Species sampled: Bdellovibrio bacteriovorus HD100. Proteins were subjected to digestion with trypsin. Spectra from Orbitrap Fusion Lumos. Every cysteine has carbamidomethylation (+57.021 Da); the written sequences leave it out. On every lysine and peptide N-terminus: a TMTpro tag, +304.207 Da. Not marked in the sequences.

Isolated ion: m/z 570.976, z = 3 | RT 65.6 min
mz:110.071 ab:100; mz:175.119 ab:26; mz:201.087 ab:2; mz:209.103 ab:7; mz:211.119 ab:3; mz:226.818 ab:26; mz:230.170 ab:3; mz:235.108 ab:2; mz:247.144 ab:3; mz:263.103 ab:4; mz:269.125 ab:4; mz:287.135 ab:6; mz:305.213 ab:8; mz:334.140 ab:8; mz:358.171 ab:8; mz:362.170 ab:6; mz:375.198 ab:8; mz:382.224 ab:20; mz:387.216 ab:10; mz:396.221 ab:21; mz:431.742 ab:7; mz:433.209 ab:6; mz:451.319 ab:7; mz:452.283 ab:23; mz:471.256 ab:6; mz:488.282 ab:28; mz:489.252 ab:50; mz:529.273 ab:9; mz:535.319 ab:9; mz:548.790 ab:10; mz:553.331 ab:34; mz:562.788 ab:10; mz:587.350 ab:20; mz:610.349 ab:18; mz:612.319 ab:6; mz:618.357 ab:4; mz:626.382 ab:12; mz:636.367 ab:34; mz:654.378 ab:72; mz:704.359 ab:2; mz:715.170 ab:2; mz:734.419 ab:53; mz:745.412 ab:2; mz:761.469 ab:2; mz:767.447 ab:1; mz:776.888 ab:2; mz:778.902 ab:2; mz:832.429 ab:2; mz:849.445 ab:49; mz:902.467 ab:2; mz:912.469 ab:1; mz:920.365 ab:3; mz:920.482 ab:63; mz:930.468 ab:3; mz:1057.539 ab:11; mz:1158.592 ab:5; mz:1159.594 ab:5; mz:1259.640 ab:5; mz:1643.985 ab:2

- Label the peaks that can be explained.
  * 175.119 = y1
* 375.198 = y3
* 488.282 = y4
* 587.350 = y5
* 734.419 = y6
* 849.445 = y7
* 920.482 = y8
* 1057.539 = y9
* 529.273 = y9++
* 1158.592 = y10
* 1259.640 = y11
* 452.283 = b1
* 553.331 = b2
* 654.378 = b3
* 396.221 = b4++
* 431.742 = b5++
* 489.252 = b6++
* 562.788 = b7++
* 612.319 = b8++
* 287.135 = y2-NH3
* 358.171 = y3-NH3
* 471.256 = y4-NH3
* 902.467 = y8-H2O
* 535.319 = b2-H2O
* 636.367 = b3-H2O
* 387.216 = b4-H2O++
* 626.382 = a3
* 201.087 = int AE
* 209.103 = int HA
* 235.108 = int DF-CO
* 247.144 = int FV
* 263.103 = int DF
* 334.140 = int ADF
* 362.170 = int DFV
* 433.209 = int ADFV
* 110.071 = immonium H
* 305.213 = whole tag
* 1159.594 = y10 M+1

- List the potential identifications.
  #1 FTTHADFVLAER | confident

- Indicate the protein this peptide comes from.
  Peptidyl-dipeptidase (dcp, Q6MII6), residues 277 to 288.

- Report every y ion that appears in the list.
  y1, y3, y4, y5, y6, y7, y8, y9, y10 and y11.

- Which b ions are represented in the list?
  b1, b2, b3, b4, b5, b6, b7 and b8.